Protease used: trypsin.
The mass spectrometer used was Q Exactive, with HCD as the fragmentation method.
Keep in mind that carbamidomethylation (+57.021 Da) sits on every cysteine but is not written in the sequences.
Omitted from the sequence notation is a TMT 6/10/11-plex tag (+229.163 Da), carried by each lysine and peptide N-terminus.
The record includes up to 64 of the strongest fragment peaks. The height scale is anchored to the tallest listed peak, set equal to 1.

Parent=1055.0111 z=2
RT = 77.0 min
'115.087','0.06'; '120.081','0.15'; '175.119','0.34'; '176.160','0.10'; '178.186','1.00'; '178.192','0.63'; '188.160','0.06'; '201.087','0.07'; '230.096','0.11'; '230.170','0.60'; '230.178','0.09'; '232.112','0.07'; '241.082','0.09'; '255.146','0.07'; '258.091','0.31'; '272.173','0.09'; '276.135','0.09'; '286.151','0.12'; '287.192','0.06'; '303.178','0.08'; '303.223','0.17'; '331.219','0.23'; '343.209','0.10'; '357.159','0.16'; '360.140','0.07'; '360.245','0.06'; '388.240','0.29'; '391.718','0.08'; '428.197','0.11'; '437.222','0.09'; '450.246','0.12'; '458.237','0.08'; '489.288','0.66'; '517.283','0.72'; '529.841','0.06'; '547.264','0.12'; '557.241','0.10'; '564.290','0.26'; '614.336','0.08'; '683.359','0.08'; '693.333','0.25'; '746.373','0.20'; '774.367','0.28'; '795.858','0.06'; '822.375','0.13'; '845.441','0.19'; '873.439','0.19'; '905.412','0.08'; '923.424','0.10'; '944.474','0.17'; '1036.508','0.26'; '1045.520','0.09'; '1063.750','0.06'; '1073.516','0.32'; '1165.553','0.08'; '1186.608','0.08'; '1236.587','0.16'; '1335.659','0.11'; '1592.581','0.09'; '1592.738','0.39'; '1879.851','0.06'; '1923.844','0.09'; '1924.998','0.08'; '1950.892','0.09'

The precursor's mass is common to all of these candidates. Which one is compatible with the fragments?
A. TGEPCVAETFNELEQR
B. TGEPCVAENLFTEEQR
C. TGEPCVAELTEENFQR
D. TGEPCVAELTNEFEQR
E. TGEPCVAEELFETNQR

The answer is TGEPCVAELTEENFQR, option C.

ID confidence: confident
What each peak is:
* 120.081 = imm(F)
* 175.119 = y1
* 201.087 = AE internal
* 230.096 = PC-28 internal
* 230.170 = cleaved tag
* 258.091 = PC internal
* 276.135 = FQ internal
* 286.151 = y2-17
* 303.178 = y2
* 303.223 = a1
* 331.219 = b1
* 357.159 = PCV internal
* 360.140 = TEE internal
* 360.245 = a2
* 388.240 = b2
* 428.197 = PCVA internal
* 450.246 = y3
* 489.288 = a3
* 517.283 = b3
* 547.264 = y4-17
* 557.241 = PCVAE internal
* 564.290 = y4
* 614.336 = b4
* 693.333 = y5
* 746.373 = a5
* 774.367 = b5
* 822.375 = y6
* 845.441 = a6
* 873.439 = b6
* 905.412 = y7-18
* 923.424 = y7
* 944.474 = b7
* 1036.508 = y8
* 1045.520 = a8
* 1073.516 = b8
* 1165.553 = y9
* 1186.608 = b9
* 1236.587 = y10
* 1335.659 = y11
* 1592.738 = y13